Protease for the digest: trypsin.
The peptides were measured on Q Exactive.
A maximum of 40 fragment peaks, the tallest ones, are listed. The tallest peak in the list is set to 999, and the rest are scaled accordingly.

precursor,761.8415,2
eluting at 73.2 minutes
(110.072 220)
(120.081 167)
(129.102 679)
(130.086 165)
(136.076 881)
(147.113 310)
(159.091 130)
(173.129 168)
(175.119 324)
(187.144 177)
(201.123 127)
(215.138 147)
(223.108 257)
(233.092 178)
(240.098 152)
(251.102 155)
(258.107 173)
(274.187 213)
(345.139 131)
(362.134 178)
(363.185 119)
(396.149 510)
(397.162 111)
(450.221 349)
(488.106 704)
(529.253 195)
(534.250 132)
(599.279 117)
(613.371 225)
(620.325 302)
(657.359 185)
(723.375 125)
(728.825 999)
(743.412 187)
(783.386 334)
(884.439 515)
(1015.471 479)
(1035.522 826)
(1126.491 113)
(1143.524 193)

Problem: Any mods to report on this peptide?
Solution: No reportable modification.

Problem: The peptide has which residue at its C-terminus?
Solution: Lysine (K)

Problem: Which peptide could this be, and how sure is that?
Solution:
- YSEQMTYGISSEK (confident)

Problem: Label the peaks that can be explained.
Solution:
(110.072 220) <unknown>
(120.081 167) <unknown>
(129.102 679) <y1-H2O>
(130.086 165) <y1-NH3>
(136.076 881) <imm Y>
(147.113 310) <y1>
(159.091 130) <unknown>
(173.129 168) <unknown>
(175.119 324) <unknown>
(187.144 177) <unknown>
(201.123 127) <unknown>
(215.138 147) <unknown>
(223.108 257) <a2>
(233.092 178) <b2-H2O>
(240.098 152) <unknown>
(251.102 155) <b2>
(258.107 173) <unknown>
(274.187 213) <unknown>
(345.139 131) <internal SEQ>
(362.134 178) <b3-H2O>
(363.185 119) <y3>
(396.149 510) <unknown>
(397.162 111) <unknown>
(450.221 349) <y4>
(488.106 704) <unknown>
(529.253 195) <unknown>
(534.250 132) <unknown>
(599.279 117) <unknown>
(613.371 225) <unknown>
(620.325 302) <y6>
(657.359 185) <unknown>
(723.375 125) <unknown>
(728.825 999) <unknown>
(743.412 187) <unknown>
(783.386 334) <y7>
(884.439 515) <y8>
(1015.471 479) <y9>
(1035.522 826) <unknown>
(1126.491 113) <y10-NH3>
(1143.524 193) <y10>

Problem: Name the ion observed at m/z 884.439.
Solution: m/z 884.439: y8, the last 8 residues (TYGISSEK), charge 1+.

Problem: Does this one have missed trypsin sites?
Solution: None.

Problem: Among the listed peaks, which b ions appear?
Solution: b2.